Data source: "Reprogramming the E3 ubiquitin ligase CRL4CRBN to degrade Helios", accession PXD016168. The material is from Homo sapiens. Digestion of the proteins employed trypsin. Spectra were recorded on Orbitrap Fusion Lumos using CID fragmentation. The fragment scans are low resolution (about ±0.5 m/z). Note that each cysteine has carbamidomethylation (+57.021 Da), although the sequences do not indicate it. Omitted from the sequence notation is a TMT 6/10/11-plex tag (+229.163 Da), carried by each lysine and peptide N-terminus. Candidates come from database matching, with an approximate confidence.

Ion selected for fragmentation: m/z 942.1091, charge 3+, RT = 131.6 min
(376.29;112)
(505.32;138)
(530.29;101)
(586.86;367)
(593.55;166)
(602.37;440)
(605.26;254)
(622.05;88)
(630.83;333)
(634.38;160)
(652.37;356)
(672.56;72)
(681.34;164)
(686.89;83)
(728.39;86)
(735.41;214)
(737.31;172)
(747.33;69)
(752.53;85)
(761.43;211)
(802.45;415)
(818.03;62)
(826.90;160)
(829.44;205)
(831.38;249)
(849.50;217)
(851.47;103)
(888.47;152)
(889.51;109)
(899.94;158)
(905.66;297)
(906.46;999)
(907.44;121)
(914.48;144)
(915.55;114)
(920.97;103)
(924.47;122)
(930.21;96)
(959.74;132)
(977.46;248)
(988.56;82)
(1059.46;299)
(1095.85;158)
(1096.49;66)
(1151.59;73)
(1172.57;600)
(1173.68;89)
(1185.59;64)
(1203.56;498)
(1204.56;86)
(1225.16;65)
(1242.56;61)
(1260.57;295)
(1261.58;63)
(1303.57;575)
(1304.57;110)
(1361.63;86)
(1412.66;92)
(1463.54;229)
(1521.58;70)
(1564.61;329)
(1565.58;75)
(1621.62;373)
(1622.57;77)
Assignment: EMDPEIDIMCTGPEAGNTEEK
Probability correct: 0.99
Other possibilities: none in contention
Elemental formula: C111[13C]8H192N26[15N]2O44S3; Monoisotopic mass: 2823.3018 Da; Error: +1.3 ppm; Explained intensity: 81%; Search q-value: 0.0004; Protein's organism: Homo sapiens; Precursor neutral mass: 2823.305 Da
Assigned peaks: y1 = 376.29, y2 = 505.32, b7^2 = 530.29, b8^2 = 586.86, y9^2 = 602.37, b3 = 605.26, y10^2 = 630.83, y3 = 634.38, b9^2 = 652.37, y11^2 = 681.34, y4 = 735.41, y12-H2O^2 = 752.53, y12^2 = 761.43, b12-H2O^2 = 802.45, y13-H2O^2 = 818.03, y13^2 = 826.90, b5 = 831.38, y5 = 849.50, y6-H2O = 888.47, y6-H2O+i = 889.51, y6 = 906.46, y6+i = 907.44, b14^2 = 924.47, y7 = 977.46, b16^2 or y16-H2O^2 = 988.56, b7 = 1059.46, b18^2 = 1095.85, b19-H2O^2 = 1151.59, b8 = 1172.57, b8+i = 1173.68, y9-H2O = 1185.59, y9 = 1203.56, y9+i = 1204.56, y10-H2O = 1242.56, y10 = 1260.57, y10+i = 1261.58, b9 = 1303.57, b9+i = 1304.57, y11 = 1361.63, b10 = 1463.54, y12 = 1521.58, b11 = 1564.61, b11+i = 1565.58, b12 = 1621.62, b12+i = 1622.57